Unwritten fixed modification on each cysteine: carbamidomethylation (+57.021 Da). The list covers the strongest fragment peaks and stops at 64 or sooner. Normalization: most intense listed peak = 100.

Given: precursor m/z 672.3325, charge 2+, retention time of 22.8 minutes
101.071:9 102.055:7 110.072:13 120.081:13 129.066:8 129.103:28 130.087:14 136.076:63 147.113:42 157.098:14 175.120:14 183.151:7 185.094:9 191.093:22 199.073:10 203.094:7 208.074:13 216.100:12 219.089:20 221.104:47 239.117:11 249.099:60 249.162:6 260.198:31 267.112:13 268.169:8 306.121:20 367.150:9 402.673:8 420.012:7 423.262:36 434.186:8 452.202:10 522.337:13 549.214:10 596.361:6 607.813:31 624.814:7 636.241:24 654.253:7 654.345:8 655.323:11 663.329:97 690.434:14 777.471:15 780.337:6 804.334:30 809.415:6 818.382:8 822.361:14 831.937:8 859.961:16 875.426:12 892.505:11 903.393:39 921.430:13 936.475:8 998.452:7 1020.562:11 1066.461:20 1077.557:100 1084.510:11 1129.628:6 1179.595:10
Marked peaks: y10+ = 1077.557; precursor-H2O++ = 663.329; imm. Y = 136.076; b2-H2O+ = 249.099; y1+ = 147.113; b9-H2O+ = 903.393; y3+ = 423.262; y11++ = 607.813; y2+ = 260.198; b8-H2O+ = 804.334; y1-H2O+ = 129.103; b6-H2O+ = 636.241; b10-H2O+ = 1066.461; b3-H2O+ = 306.121; y1-NH3+ = 130.087; SP-CO internal = 157.098; y4+ = 522.337; b2+ = 267.112; imm. H = 110.072; a2+ = 239.117; b5-H2O+ = 549.214; b9-H2O++ = 452.202; b7-H2O++ = 367.150; SP internal = 185.094; imm. Q = 101.071; b4-H2O+ = 434.186; b8-H2O++ = 402.673; PAV internal = 268.169; a1+ = 102.055; b6+ = 654.253
Best candidate: [+42.0106]-SHGQDSPAVYLK
Estimated confidence: 99%
Chemical formula: C59H90N16O20
Monoisotopic mass: 1342.6517 Da
Precursor mass error: -1.0 ppm
Bonds covered: 7 of 11
Source protein: Thyroglobulin (TG, P01266)
Protein positions: 1668-1679
Species: Homo sapiens
Measured neutral mass: 1342.650 Da

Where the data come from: Sample organism: Homo sapiens. Digested with trypsin. MS2 fragmentation method: HCD.